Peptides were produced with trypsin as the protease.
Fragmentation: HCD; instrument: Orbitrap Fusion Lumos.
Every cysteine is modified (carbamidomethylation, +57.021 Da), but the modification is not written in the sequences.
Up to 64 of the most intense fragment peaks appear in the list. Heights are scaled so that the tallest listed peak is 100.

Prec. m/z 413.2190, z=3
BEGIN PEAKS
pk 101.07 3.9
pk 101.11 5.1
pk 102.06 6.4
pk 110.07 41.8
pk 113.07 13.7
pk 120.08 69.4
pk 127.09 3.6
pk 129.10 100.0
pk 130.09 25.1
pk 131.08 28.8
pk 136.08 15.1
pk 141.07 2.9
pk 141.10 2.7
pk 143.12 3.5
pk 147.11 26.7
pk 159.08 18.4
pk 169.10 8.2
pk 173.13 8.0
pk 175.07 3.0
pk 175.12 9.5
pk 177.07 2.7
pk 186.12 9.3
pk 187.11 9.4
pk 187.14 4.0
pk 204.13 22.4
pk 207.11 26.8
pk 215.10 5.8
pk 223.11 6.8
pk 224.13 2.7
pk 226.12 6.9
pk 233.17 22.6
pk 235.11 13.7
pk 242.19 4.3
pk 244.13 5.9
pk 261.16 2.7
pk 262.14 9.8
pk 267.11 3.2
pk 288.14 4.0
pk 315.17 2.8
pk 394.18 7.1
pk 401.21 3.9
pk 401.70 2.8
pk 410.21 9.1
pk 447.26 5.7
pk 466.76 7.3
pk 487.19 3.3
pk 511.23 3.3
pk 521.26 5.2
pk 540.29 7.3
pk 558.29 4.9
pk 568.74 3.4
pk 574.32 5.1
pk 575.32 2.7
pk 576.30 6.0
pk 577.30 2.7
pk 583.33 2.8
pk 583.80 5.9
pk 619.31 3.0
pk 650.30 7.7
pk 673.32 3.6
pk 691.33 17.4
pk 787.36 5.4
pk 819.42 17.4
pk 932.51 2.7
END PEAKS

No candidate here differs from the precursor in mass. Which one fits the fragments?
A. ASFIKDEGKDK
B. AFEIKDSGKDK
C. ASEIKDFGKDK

A; ASFIKDEGKDK. Match counts for b and y ions: 13 for A, 5 for B and 8 for C.

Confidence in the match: 0.99
Fragment annotation:
- 101.11: Imm-K
- 102.06: Imm-E
- 120.08: Imm-F
- 129.10: y1-H2O
- 130.09: y1-NH3
- 131.08: a2
- 141.07: b2-H2O
- 147.11: y1
- 159.08: b2
- 186.12: int. GK
- 187.11: y3-NH3^2
- 207.11: int. SF-CO
- 224.13: y4^2
- 233.17: int. FI-CO
- 235.11: int. SF
- 242.19: int. IK
- 244.13: y2-H2O
- 261.16: int. FI
- 262.14: y2
- 288.14: b3-H2O
- 315.17: int. EGK
- 401.21: y7-H2O^2
- 401.70: y7-NH3^2
- 410.21: y7^2
- 447.26: y4
- 466.76: y8^2
- 540.29: y9^2
- 558.29: y5-H2O
- 576.30: y5
- 583.80: y10^2
- 673.32: y6-H2O
- 691.33: y6
- 819.42: y7
- 932.51: y8